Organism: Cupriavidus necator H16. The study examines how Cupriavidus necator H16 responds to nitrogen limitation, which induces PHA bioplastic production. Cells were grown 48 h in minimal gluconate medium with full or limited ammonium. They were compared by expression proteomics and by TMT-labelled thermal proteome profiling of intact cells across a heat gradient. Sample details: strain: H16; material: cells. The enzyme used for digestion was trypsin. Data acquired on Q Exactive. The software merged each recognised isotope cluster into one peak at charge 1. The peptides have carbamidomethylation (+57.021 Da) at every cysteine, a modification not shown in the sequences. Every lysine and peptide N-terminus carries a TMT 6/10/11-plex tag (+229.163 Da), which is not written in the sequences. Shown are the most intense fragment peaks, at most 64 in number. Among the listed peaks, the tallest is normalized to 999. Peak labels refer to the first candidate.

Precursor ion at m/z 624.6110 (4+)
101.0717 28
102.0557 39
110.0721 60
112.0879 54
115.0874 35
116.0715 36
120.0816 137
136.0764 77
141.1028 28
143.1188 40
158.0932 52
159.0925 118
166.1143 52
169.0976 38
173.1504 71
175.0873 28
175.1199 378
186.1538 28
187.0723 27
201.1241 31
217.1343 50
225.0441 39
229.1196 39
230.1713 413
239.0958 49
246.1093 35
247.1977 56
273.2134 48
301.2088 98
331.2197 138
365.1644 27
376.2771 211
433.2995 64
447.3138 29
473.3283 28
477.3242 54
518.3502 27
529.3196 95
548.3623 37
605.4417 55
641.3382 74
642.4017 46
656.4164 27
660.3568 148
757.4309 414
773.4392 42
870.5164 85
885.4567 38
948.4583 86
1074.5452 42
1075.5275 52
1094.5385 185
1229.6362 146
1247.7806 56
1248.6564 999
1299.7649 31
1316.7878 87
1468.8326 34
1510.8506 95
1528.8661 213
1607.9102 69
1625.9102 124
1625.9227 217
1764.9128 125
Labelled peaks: y1 +R 175.1199, y2++ +R 166.1143, y9 1316.7878, y11 +PD 1528.8661, y12 +P 1625.9227, b1 +T 331.2197, b3 +PT 529.3196, b4 +L 642.4017, b5 +D 757.4309, b6 +I 870.5164, y1-NH3 158.0932, y9-NH3 1299.7649, y11-H2O 1510.8506, y12-H2O 1607.9102, imm E 102.0557, imm R-NH3 112.0879, whole tag 230.1713
Plausible peptides:
1. TPTLDIPPDLTKLEGDRR | confident
PTMs: only the fixed ones | Monoisotopic mass: 2494.4161 Da | Matched intensity: 39% | From protein: Outer membrane protein assembly factor BamC (bamC, Q0KCC5) | Protein positions: 53-70 | Species: Cupriavidus necator | Measured neutral mass: 2494.415 Da | Order not fixed by the main ion series: P2-T3, P8-D9, L10-D16